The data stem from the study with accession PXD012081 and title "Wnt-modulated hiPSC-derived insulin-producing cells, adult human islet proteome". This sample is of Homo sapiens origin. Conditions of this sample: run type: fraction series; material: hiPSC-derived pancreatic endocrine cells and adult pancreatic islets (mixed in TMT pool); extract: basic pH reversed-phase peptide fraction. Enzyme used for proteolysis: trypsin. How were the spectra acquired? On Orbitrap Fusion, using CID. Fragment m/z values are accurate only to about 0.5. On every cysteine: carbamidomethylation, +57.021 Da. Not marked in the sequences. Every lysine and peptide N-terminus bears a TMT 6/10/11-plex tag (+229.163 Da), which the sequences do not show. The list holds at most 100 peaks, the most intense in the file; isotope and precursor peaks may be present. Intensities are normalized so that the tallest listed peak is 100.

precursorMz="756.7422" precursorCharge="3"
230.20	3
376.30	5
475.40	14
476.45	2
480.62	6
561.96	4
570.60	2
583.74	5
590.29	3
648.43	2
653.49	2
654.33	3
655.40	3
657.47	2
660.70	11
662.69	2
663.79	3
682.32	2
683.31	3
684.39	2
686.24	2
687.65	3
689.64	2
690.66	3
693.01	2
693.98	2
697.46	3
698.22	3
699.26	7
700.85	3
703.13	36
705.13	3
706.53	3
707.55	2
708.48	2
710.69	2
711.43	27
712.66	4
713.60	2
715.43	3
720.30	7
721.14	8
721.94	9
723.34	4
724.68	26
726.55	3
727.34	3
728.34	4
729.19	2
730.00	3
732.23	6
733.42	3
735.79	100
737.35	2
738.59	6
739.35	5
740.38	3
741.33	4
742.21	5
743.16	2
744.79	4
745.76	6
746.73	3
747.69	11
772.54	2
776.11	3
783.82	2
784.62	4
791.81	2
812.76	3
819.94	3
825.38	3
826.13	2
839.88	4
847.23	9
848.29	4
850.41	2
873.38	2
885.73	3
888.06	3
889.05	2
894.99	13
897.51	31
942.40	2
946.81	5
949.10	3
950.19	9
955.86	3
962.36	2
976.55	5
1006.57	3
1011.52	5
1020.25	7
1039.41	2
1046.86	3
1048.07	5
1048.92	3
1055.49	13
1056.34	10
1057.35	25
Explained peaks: 376.30: y_1 +K | 475.40: y_2 +V | 660.70: y_7^2 | 724.68: y_8^2 +E | 894.99: y_11^2 +PNE | 711.43: b_8^2 | 897.51: b_11^2 +AWD | 476.45: y_2 M+1
Possible identities:
1. SYPNEEKDAWDVK: 99%
Modifications: only the fixed ones | Formula: C94[13C]12H161N20[15N]3O31 | Mass error: +0.2 ppm | Explained intensity: 21% | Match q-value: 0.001 | Protein's organism: Homo sapiens | Observed mass: 2267.205 Da